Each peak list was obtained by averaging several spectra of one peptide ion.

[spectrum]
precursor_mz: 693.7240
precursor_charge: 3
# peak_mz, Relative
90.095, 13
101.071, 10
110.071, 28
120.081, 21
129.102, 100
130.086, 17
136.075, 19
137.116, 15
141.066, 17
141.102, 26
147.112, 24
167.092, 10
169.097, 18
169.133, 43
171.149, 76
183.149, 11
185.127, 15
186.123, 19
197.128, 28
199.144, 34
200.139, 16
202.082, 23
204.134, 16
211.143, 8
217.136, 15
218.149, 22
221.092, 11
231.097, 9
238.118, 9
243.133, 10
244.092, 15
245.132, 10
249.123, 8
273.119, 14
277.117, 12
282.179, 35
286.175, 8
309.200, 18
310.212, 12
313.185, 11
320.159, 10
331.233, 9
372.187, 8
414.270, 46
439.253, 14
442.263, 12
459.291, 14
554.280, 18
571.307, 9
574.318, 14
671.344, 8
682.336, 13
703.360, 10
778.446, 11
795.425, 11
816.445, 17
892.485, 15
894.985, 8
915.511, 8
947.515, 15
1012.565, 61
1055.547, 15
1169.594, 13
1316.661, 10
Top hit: VNLK[+8.0142]FEEAKPVLEDQLAK
Probability correct: 99%
Formula: C88[13C]6H155N21[15N]2O29 | Matched intensity: 37% | Backbone bonds with an ion: 9 of 17 | From protein: TraT complement resistance protein (traT, P13979) | Organism: Escherichia coli | Order not fixed by the main ion series: V1-K9
Peak annotations:
mz,ion
147.112,y(1)+
218.149,y(2)+
331.233,y(3)+
459.291,y(4)+
574.318,y(5)+
703.360,y(6)+
816.445,y(7)+
915.511,y(8)+
1012.565,y(9)+
129.102,y(1)-H2O+
130.086,y(1)-NH3+
200.139,y(2)-H2O+
442.263,y(4)-NH3+
186.123,a(2)+
310.212,internal PVL
313.185,internal QLA
439.253,internal PVLE
554.280,internal PVLED
682.336,internal PVLEDQ
101.071,Imm-Q
120.081,Imm-F

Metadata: The origin of the sample is Escherichia coli. The fragments were produced by HCD.